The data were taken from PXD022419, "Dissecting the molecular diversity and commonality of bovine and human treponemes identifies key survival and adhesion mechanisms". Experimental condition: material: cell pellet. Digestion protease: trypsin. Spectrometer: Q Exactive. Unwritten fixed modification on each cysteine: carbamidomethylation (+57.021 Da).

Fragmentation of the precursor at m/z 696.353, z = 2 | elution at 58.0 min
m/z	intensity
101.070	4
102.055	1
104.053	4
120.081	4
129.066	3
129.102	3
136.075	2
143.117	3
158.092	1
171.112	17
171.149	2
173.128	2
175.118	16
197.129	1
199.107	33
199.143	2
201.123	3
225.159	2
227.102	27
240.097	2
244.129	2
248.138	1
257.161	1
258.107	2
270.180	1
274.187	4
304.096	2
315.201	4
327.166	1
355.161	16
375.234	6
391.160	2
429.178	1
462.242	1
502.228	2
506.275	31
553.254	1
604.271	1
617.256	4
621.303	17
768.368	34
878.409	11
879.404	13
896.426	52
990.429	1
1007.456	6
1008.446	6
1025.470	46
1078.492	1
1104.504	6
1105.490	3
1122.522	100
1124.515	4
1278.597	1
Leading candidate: LGVPEQFDMTVR
Est. probability: 0.99
Modifications: none
Elemental formula: C61H98N16O19S
Explained intensity: 93%
Cleavages seen: 10 of 11
Protein: Formate--tetrahydrofolate ligase (fhs, A0AA87TF99)
Stretches of unproven order: L1-G2
Fragment matches: 101.070: Q immonium, 102.055: E immonium, 104.053: M immonium, 120.081: F immonium, 143.117: a2, 158.092: y1-NH3, 171.112: b2, 173.128: int(TV-CO), 175.118: y1, 197.129: int(VP), 199.107: int(PE-CO), 201.123: int(TV), 227.102: int(PE), 240.097: int(EQ-H2O), 257.161: y2-NH3, 258.107: int(EQ), 270.180: b3, 274.187: y2, 355.161: int(PEQ), 375.234: y3, 391.160: int(QFD), 502.228: int(PEQF), 506.275: y4, 553.254: y9-NH3²⁺, 604.271: y5-NH3, 617.256: int(PEQFD), 621.303: y5, 768.368: y6, 878.409: y7-H2O, 879.404: y7-NH3, 896.426: y7, 1007.456: y8-H2O, 1008.446: y8-NH3, 1025.470: y8, 1104.504: y9-H2O, 1105.490: y9-NH3, 1122.522: y9